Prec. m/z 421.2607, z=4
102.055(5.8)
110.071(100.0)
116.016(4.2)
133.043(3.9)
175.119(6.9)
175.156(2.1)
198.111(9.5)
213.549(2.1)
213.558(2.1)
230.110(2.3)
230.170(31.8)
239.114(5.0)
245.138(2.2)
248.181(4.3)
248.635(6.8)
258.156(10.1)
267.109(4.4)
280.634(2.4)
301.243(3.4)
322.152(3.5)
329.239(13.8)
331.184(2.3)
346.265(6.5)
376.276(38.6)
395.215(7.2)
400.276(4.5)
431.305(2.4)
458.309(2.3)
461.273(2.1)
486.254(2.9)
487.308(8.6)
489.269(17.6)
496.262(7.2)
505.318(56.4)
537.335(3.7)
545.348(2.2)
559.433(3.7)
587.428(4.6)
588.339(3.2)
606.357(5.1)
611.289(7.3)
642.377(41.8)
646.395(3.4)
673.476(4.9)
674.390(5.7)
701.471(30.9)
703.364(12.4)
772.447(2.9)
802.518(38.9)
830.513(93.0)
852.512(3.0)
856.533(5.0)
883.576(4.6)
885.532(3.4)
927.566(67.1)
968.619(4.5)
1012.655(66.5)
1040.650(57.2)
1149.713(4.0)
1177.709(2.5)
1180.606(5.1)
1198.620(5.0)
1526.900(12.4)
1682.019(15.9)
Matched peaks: y1 +K(+229.16) (376.28), y2 +E (505.32), y3 +H (642.38), y5 +PL (852.51), b1 +(+229.16)-K(+229.16) (587.43), b2 +N (701.47), b3 +E (830.51), b4 +P (927.57), b5 +L (1040.65), b6 +H (1177.71), y2-H2O (487.31), a1 (559.43), a2 (673.48), a3 (802.52), a5 (1012.66), a6 (1149.71), parent (1682.02), int HE-CO (239.11), int HE (267.11), Imm-E (102.06), Imm-H (110.07), cleaved tag (230.17)
Ranked matches:
#1 (+229.16)-K(+229.16)NEPLHEK(+229.16) (confidence 99%)
Mods: a TMT 6/10/11-plex tag on the N-terminus, a TMT 6/10/11-plex tag on K1 and a TMT 6/10/11-plex tag on K8 | Elemental formula: C67[13C]12H131N16[15N]3O20 | Backbone bonds with an ion: 7 of 7 | Protein: Leiomodin-1 (LMOD1, P29536) | Species: Homo sapiens | Precursor neutral mass: 1681.014 Da

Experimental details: Source species: Homo sapiens. The sample: material: esophageal biopsy; multiplexed: Barrett's esophagus, paired adjacent normal and non-Barrett's control biopsies. Enzyme used for proteolysis: trypsin. The peptides were measured on Q Exactive HF-X. Fragment m/z values are singly charged equivalents where a charge could be assigned, and as recorded otherwise.